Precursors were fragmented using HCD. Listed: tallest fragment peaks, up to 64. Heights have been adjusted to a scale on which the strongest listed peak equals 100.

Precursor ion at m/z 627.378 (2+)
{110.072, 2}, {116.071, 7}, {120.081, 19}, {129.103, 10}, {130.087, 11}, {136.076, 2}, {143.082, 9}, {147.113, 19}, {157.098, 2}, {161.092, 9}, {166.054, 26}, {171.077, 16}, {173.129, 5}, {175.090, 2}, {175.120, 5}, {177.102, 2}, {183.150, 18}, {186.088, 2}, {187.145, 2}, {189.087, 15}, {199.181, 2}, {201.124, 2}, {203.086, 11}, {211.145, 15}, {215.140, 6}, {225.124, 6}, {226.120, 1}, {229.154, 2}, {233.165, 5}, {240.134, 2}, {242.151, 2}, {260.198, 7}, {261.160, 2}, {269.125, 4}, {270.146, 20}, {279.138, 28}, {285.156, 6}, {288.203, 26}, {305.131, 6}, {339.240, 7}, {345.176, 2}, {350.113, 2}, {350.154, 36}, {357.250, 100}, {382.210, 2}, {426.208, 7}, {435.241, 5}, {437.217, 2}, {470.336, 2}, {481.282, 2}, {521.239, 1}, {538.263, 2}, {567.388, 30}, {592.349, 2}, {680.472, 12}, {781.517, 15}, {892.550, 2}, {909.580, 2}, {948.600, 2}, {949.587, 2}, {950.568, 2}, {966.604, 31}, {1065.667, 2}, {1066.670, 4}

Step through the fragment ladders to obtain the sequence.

Taking the precursor at m/z 627.378 with its charge of 2+, we get a neutral mass of 1252.741 Da.

y ions read from the C-terminal end; the starting point is water plus a proton (19.018):
y1 147.113: +128.095 = K
y2 260.198: +113.085 = L/I
y3 357.250: +97.052 = P
y4 470.336: +113.086 = L/I
y5 567.388: +97.052 = P
y6 680.472: +113.084 = L/I
y7 781.517: +101.045 = T
y8 909.580: +128.063 = Q
y9 966.604: +57.024 = G
y10 1065.667: +99.063 = V
Delta (MH+ - last y): 188.08 = a gap that could be G + M, or S + T

b fragments, read from the N-terminus, starting with one proton (1.007):
b2 189.087: +188.080 = a gap that could be G + M, or S + T
b? 345.176: +156.089 = a gap that could be R, or G + V

Putting the steps together: <gap 188.080>VGQTLPLPLK. This is not a full sequence. Each L may be isoleucine.

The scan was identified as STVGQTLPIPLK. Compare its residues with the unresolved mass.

Gap 188.080 -> ST (188.080)
The peptide's calculated mass is 1252.739 Da.

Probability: 99%
Assigned peaks: 129.103: y1-H2O | 130.087: y1-NH3 | 147.113: y1 | 157.098: internal VG | 161.092: a2 | 171.077: b2-H2O | 173.129: internal TV-CO | 183.150: internal LP-CO | 186.088: internal GQ | 187.145: internal TL-CO | 189.087: b2 | 201.124: internal TV | 211.145: internal LP | 215.140: internal TL | 260.198: y2 | 270.146: b3-H2O | 285.156: internal VGQ | 339.240: y3-H2O | 345.176: b4 | 357.250: y3 | 470.336: y4 | 567.388: y5 | 680.472: y6 | 781.517: y7 | 892.550: y8-NH3 | 909.580: y8 | 966.604: y9 | 1065.667: y10